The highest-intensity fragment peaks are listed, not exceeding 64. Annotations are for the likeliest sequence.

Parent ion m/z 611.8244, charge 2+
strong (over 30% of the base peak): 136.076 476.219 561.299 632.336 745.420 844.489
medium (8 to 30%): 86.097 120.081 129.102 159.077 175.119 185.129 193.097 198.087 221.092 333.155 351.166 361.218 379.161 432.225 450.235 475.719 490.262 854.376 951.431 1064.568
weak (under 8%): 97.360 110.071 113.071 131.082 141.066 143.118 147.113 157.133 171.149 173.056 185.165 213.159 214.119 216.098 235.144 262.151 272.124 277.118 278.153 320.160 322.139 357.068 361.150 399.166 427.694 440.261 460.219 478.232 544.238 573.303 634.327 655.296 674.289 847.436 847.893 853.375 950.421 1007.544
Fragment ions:
175.119 → y1+
262.151 → y2+
361.218 → y3+
490.262 → y4+
561.299 → y5+
632.336 → y6+
745.420 → y7+
844.489 → y8+
1007.544 → y9+
1064.568 → y10+
159.077 → b2+
216.098 → b3+
379.161 → b4+
478.232 → b5+
141.066 → b2-H2O+
198.087 → b3-H2O+
361.150 → b4-H2O+
460.219 → b5-H2O+
573.303 → b6-H2O+
131.082 → a2+
351.166 → a4+
450.235 → a5+
157.133 → int(LA-CO)
185.129 → int(LA)
185.165 → int(VL-CO)
193.097 → int(GY-CO)
213.159 → int(VL)
221.092 → int(GY)
272.124 → int(AAE)
320.160 → int(GYV)
322.139 → int(TGY)
86.097 → L/I immonium
136.076 → Y immonium
Best candidate: GTGYVLAAEVSR
Posterior probability: 0.99
Mods: none | Theoretical neutral mass: 1221.6354 Da | Error: -0.9 ppm | Share of listed intensity explained: 70% | Bonds covered: 10 of 11 | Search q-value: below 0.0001 | From protein: Two component transcriptional regulator, winged helix family (Pden_3403, A1B7I0) | Protein positions: 220-231 | Protein's organism: Paracoccus denitrificans | Order taken from the database: G1-T2

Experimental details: The sample material stems from Paracoccus denitrificans SD1. Proteolytic enzyme: trypsin. How were the spectra acquired? On Orbitrap Exploris 480, using HCD.